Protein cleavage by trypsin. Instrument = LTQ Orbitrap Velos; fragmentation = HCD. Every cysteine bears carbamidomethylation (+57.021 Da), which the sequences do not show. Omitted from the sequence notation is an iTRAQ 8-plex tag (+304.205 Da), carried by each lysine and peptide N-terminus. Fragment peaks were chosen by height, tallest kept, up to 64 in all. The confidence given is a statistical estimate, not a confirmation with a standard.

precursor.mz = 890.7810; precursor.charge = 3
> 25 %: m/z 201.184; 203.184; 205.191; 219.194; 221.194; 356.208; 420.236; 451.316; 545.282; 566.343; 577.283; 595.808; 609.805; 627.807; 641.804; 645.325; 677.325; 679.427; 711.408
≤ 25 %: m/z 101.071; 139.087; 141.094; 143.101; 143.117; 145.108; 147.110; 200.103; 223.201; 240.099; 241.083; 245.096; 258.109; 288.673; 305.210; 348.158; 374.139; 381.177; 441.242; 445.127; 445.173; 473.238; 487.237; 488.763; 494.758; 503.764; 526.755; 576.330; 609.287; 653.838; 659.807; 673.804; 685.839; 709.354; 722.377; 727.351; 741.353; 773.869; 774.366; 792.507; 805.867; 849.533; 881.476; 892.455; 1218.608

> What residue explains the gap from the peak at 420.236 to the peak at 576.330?
Delta = 156.094; match: arginine (R) (residue mass 156.101).

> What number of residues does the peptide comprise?
17 amino acid residues.

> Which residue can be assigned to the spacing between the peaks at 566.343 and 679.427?
The gap equals 113.084 and corresponds to leucine or isoleucine (L/I), which has a residue mass of 113.084.

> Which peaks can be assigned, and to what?
m/z 451.316: y1 +K
m/z 566.343: y2 +D
m/z 679.427: y3 +L
m/z 792.507: y4 +I
m/z 849.533: y5 +G
m/z 420.236: b1 +D
m/z 576.330: b2 +R
m/z 288.673: b2^2
m/z 487.237: b5^2 +YM(+15.99)S
m/z 609.287: b7^2 +PM(+15.99)
m/z 673.804: b8^2 +E
m/z 722.377: b3-17
m/z 526.755: b6-18^2
m/z 711.408: a3
m/z 374.139: internal-PM(+15.99)E
m/z 445.173: internal-PM(+15.99)EA
m/z 101.071: Imm-Q
m/z 305.210: whole tag

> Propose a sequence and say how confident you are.
DRYM(+15.99)SPM(+15.99)EAQEFGILDK [firm]

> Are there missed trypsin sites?
1 (after R2).

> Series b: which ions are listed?
b1, b2, b5, b7 and b8.

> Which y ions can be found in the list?
y1, y2, y3, y4 and y5.

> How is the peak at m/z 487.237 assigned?
The signal at m/z 487.237 is annotated b5^2: the first 5 residues (DRYMS), charge 2+.